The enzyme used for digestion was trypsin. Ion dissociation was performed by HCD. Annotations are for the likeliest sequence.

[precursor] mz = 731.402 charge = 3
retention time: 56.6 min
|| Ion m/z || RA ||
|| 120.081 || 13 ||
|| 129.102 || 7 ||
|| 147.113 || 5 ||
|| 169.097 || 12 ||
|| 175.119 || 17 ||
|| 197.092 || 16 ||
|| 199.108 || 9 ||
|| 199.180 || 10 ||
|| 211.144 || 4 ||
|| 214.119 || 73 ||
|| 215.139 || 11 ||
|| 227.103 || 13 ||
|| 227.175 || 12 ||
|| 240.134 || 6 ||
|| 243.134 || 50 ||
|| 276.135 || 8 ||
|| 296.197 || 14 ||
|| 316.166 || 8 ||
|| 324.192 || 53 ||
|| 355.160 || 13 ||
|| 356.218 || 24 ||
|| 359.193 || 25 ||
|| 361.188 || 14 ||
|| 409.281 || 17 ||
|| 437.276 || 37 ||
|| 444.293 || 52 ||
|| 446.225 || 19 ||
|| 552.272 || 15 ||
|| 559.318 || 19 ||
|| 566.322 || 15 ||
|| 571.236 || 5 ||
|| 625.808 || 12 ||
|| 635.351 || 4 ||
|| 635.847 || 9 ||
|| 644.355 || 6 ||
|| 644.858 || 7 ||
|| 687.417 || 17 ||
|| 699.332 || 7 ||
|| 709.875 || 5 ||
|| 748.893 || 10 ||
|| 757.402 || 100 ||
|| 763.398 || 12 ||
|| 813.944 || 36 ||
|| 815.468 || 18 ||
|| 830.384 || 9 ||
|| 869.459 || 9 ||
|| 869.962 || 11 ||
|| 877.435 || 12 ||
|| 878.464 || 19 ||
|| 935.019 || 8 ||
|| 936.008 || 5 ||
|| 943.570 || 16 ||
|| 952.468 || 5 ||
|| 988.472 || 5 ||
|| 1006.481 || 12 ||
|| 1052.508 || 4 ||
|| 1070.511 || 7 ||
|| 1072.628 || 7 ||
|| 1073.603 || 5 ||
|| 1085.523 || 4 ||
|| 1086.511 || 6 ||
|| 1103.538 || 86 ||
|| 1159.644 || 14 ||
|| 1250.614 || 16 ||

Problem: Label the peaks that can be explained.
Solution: 175.119 (y1 +R) | 444.293 (y4 +AVV) | 559.318 (y5 +D) | 687.417 (y6 +K) | 815.468 (y7 +Q) | 943.570 (y8 +K) | 1159.644 (y10 +SE) | 644.355 (y11^2 +Q) | 757.402 (y13^2 +PE) | 813.944 (y14^2 +L) | 878.464 (y15^2 +E) | 324.192 (b3 +(pyro)-QVI) | 437.276 (b4 +L) | 566.322 (b5 +E) | 635.351 (y11-H2O^2) | 635.847 (y11-NH3^2) | 748.893 (y13-NH3^2) | 869.459 (y15-H2O^2) | 296.197 (a3) | 409.281 (a4) | 199.108 (int(PE-CO)) | 199.180 (int(IL-CO)) | 211.144 (int(LP)) | 215.139 (int(LE-CO)) | 227.103 (int(PE)) | 227.175 (int(IL)) | 243.134 (int(LE)) | 355.160 (int(PEQ)) | 356.218 (int(ILE)) | 571.236 (int(PEQSE)) | 699.332 (int(PEQSEK)) | 644.858 (y11^2 13C) | 869.962 (y15-H2O^2 13C)

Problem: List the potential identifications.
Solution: (pyro)-QVILELPEQSEKQKDAVVR
Confidence in the match: 0.99
Alternative assignments: none found

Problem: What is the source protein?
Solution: Differentially expressed in FDCP 8 homolog (DEF8, Q6ZN54), residues 155 to 173.

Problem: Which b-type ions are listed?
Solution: b3, b4 and b5.

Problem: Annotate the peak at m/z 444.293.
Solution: You are looking at y4 at m/z 444.293, which corresponds to the last 4 residues (AVVR), charge 1+.

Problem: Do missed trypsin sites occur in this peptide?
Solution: 2 (after K12 and K14).